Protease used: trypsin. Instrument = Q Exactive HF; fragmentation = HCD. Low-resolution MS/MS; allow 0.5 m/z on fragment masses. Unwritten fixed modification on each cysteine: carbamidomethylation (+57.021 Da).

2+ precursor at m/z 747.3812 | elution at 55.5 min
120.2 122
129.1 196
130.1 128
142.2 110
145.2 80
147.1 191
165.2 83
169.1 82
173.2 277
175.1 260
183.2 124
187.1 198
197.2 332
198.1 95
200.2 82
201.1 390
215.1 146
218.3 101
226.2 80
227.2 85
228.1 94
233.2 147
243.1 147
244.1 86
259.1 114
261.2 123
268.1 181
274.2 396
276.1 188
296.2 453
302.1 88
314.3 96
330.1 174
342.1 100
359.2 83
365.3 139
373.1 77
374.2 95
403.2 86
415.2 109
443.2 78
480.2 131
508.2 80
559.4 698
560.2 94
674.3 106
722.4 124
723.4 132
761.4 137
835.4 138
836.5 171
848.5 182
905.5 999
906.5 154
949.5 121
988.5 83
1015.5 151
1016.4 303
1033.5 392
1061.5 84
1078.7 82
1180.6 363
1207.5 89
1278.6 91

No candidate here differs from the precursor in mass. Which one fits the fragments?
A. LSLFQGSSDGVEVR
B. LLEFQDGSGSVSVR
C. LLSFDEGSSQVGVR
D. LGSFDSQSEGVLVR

The answer is LSLFQGSSDGVEVR, option A.

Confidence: confident, 99%
What each peak is: y1 at 175.1 | y2 at 274.2 | y3 at 403.2 | y5 at 559.4 | y6 at 674.3 | y7 at 761.4 | y8 at 848.5 | y9 at 905.5 | y10 at 1033.5 | y11 at 1180.6 | b2 at 201.1 | b3 at 314.3 | y10-H2O at 1015.5 | y10-H2O^2 at 508.2 | b2-H2O at 183.2 | b3-H2O at 296.2 | b4-H2O at 443.2 | a2 at 173.2 | immonium F at 120.2 | y5 iso1 at 560.2 | y9 iso1 at 906.5